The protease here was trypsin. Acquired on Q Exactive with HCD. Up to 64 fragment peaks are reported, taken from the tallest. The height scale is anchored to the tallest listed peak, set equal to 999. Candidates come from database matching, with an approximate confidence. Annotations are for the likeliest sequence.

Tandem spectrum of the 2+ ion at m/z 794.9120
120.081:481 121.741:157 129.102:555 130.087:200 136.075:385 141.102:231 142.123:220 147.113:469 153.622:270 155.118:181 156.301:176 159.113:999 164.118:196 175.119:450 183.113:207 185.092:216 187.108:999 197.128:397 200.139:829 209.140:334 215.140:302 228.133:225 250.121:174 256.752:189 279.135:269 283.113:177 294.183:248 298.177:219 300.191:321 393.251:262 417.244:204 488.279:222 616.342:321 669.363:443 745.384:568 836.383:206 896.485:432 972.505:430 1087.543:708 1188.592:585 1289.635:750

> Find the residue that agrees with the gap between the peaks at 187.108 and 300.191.
Taking the difference yields 113.083, in agreement with leucine or isoleucine (L/I), residue mass 113.084.

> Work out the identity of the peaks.
175.119 → y1
417.244 → y3
488.279 → y4
616.342 → y5
745.384 → y6
972.505 → y8
1087.543 → y9
1188.592 → y10
1289.635 → y11
187.108 → b2
300.191 → b3
159.113 → a2
197.128 → int(LT-H2O)
200.139 → int(NI-CO)
215.140 → int(LT)
228.133 → int(NI)

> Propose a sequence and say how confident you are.
SVLTTDNIEQAIER
Confidence: 99%

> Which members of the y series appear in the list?
y1, y3, y4, y5, y6, y8, y9, y10 and y11.